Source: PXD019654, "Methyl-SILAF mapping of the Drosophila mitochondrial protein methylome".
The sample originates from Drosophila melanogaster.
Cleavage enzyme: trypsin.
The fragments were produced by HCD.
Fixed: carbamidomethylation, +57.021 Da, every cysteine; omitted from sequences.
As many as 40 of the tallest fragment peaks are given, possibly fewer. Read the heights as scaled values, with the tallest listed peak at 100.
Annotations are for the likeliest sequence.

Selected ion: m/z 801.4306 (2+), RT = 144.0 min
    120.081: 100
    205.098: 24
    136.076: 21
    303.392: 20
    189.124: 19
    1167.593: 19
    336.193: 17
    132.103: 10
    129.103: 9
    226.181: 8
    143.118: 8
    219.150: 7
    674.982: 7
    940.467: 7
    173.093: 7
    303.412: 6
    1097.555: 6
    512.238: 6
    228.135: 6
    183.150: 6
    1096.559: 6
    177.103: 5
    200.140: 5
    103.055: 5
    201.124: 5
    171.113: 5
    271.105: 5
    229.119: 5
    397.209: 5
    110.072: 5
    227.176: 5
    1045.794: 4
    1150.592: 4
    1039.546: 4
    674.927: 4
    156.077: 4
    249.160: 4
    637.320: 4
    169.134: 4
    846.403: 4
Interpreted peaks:
ion	m/z
Imm-F	120.081
y1	132.103
y2-H2O	171.113
internal-FG-CO	177.103
y2	189.124
internal-LD-CO	201.124
internal-FG	205.098
b2	227.176
internal-VGA	228.135
internal-LD	229.119
y3	336.193
internal-PLEG	397.209
internal-PLEGD	512.238
b9	940.467
b10	1039.546
b11	1096.559
b11 isotope	1097.555
b12	1167.593
Top candidate: ILDSPLEGDVGAVFGL (confidence 99%)
From protein: Trifunctional enzyme subunit alpha, mitochondrial (Mtpalpha, Q9V397) | Location: 706-721 | Organism: Drosophila melanogaster | Precursor neutral mass: 1600.847 Da | Specificity: one end was not made by the enzyme | Order not fixed by the main ion series: D3-D9